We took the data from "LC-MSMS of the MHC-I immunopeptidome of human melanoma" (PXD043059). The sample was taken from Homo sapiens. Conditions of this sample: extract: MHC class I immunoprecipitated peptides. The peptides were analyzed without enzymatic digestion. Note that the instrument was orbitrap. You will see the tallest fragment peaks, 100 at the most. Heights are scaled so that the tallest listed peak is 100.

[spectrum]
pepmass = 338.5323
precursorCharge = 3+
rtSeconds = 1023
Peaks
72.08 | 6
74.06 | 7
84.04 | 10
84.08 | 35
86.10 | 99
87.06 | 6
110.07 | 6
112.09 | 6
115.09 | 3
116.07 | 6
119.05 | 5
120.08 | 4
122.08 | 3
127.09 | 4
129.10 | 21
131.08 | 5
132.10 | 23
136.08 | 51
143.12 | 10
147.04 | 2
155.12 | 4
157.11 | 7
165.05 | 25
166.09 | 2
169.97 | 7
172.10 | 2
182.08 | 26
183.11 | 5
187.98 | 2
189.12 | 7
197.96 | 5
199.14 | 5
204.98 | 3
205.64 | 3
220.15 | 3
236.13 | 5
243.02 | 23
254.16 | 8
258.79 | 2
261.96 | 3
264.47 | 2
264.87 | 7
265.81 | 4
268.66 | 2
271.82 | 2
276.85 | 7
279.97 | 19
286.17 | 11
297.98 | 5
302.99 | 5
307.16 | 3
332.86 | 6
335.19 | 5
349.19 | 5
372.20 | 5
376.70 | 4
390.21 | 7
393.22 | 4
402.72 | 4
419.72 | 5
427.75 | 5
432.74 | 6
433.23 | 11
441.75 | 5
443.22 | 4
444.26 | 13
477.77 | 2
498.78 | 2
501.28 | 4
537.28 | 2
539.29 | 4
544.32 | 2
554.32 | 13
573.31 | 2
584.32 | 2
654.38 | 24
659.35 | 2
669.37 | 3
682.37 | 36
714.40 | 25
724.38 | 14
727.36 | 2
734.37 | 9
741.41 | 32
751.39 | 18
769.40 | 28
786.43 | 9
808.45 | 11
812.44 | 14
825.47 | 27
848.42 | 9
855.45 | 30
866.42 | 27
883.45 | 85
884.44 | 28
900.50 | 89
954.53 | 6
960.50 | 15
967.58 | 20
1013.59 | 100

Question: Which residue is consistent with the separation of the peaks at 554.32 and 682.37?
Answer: The peaks are 128.05 apart, matching glutamine (Q) with residue mass 128.06.

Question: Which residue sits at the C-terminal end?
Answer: Leucine or isoleucine, written L/I.

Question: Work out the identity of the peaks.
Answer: 84.04 Q-NH3 immonium | 86.10 L/I immonium | 112.09 R-NH3 immonium | 132.10 y1 | 205.64 b3++ | 254.16 b2 | 268.66 b5-H2O++ | 332.86 p-NH3+++ | 376.70 b7-NH3++ | 432.74 b8-H2O++ | 433.23 b8-NH3++ | 441.75 b8++ | 537.28 b5-NH3 | 554.32 b5 | 654.38 a6 | 682.37 b6 | 741.41 a7 | 751.39 b7-H2O | 769.40 b7 | 1013.59 p

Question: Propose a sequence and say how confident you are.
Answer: RPRGSQSLL
Certainty: 98%

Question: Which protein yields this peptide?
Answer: Receptor tyrosine-protein kinase erbB-3 (ERBB3, P21860), residues 1040 to 1048.

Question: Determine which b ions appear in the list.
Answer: b2, b3, b5, b6, b7 and b8.

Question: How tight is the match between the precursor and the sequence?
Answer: Theoretical m/z 338.5332; mass error -2.7 ppm.

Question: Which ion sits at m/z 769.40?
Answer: The ion b7 gives the peak at m/z 769.40; it corresponds to the first 7 residues (RPRGSQS), charge 1+.